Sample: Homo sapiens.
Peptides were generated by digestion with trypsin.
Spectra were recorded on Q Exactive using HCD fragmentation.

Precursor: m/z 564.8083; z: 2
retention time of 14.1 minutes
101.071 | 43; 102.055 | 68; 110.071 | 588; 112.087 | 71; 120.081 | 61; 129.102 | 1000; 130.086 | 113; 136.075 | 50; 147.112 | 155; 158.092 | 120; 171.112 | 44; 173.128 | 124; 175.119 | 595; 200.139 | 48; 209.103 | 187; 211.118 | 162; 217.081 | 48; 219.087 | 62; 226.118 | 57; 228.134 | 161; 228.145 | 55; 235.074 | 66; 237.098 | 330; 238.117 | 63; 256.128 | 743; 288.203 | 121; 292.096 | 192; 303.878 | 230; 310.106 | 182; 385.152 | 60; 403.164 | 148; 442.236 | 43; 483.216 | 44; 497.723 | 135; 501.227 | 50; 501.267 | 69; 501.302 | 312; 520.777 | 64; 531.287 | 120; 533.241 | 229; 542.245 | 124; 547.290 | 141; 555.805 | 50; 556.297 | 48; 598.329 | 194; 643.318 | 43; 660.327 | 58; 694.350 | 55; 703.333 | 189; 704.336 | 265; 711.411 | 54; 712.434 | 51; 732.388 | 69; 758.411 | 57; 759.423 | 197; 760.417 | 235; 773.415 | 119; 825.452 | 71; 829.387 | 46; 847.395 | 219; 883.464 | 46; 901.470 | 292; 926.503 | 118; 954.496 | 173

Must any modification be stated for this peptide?
No, there is none to report.

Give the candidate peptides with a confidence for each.
ARQLELNER - 99%

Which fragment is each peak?
175.12 = y1, 531.29 = y4, 660.33 = y5, 773.42 = y6, 901.47 = y7, 228.15 = b2, 598.33 = b5, 711.41 = b6, 825.45 = b7, 954.50 = b8, 158.09 = y1-NH3, 883.46 = y7-H2O, 442.24 = y7-H2O^2, 520.78 = y8-NH3^2, 211.12 = b2-NH3, 926.50 = a8, 555.81 = parent-H2O^2, 556.30 = parent-NH3^2, 101.07 = Q immonium, 102.06 = E immonium, 112.09 = R-NH3 immonium